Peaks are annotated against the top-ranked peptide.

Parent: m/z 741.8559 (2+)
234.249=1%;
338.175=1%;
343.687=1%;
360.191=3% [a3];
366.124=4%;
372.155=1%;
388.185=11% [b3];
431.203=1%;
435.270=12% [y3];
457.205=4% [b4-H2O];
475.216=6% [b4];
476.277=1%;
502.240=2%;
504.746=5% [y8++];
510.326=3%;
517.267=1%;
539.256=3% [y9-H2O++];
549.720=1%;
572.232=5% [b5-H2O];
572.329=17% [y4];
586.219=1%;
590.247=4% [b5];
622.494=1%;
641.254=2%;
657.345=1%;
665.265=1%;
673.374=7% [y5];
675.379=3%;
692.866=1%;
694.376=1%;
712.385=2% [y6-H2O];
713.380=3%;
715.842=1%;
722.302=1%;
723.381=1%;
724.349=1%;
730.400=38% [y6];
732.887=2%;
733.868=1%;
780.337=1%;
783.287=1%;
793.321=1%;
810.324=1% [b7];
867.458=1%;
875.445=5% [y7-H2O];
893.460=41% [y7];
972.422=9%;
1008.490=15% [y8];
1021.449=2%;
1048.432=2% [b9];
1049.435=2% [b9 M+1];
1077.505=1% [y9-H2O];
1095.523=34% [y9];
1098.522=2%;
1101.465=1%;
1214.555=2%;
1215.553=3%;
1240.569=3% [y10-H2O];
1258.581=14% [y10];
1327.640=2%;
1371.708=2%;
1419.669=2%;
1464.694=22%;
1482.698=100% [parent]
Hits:
- [Gln->pyro-Glu]-QLYSDYGTHFIR, 99%
PTMs: cyclisation to pyroglutamate on the N-terminus | Formula: C69H95N17O20 | Calculated monoisotopic mass: 1481.6939 Da | Measured neutral mass: 1481.697 Da | Order taken from the database: Q1-L2, F10-R12

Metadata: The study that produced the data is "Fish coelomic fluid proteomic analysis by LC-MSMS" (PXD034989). The proteins underwent trypsin digestion. Mass spectrometer used: timsTOF Pro.